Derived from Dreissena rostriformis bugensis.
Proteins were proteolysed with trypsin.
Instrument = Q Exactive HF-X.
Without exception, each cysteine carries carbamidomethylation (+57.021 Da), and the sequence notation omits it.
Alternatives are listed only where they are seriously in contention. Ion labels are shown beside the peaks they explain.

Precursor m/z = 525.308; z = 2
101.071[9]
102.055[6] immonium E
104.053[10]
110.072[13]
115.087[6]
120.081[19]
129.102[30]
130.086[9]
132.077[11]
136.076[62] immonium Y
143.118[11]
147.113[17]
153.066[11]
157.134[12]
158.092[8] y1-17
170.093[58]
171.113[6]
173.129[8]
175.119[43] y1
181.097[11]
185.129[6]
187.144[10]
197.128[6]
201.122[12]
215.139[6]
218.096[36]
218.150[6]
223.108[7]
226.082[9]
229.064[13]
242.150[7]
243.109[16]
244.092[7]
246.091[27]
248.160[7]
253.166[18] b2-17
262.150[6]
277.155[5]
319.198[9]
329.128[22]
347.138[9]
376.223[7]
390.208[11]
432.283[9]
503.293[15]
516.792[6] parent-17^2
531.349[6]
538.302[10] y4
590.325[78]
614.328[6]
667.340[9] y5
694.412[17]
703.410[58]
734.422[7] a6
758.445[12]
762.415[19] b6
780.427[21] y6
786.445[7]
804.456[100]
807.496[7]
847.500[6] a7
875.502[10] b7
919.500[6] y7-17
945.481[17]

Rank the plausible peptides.
LRIESYIR (near certain)
Likely interfering peptide: NMTISLQSR (2+), giving 246.091: b2 | 262.150: y2 | 347.138: b3 | 390.208: y3 | 503.293: y4 | 590.325: y5 | 703.410: y6 | 804.456: y7